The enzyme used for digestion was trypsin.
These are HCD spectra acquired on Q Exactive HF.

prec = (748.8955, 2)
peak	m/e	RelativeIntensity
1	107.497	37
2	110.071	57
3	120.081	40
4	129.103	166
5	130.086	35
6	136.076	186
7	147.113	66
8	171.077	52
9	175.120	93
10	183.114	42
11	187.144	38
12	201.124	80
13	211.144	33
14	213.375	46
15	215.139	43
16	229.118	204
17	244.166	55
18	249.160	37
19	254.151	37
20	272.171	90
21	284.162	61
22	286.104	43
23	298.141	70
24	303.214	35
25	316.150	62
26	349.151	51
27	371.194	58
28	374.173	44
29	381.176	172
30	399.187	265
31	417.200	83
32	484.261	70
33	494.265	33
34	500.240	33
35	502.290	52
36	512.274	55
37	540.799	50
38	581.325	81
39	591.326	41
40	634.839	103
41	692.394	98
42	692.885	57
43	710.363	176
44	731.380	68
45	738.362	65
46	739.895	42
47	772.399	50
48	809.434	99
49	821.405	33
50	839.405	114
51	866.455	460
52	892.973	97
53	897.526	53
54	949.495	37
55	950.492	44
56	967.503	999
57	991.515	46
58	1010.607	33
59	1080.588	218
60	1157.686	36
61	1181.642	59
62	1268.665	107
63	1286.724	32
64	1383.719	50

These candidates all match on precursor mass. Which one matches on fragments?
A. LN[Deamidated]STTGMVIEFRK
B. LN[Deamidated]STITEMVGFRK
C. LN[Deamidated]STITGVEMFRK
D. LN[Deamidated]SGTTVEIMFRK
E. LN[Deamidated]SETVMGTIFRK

It is C, LN[Deamidated]STITGVEMFRK. A count of matched b and y ions gives 12 for A, 15 for B, 17 for C, 10 for D and 9 for E.

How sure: 0.98
Matched peaks:
m/z 120.08: imm(F)
m/z 129.10: y1-H2O
m/z 130.09: y1-NH3
m/z 147.11: y1
m/z 187.14: TI-CO internal
m/z 201.12: a2
m/z 215.14: TI internal
m/z 229.12: b2
m/z 298.14: b3-H2O
m/z 303.21: y2
m/z 316.15: b3
m/z 399.19: b4-H2O
m/z 417.20: b4
m/z 484.26: y8^2
m/z 512.27: b5-H2O
m/z 540.80: y9^2
m/z 581.33: y4
m/z 591.33: y10^2
m/z 634.84: y11^2
m/z 710.36: y5
m/z 739.90: prec-H2O^2
m/z 809.43: y6
m/z 866.46: y7
m/z 949.50: y8-H2O
m/z 950.49: y8-NH3
m/z 967.50: y8
m/z 1080.59: y9
m/z 1181.64: y10
m/z 1268.67: y11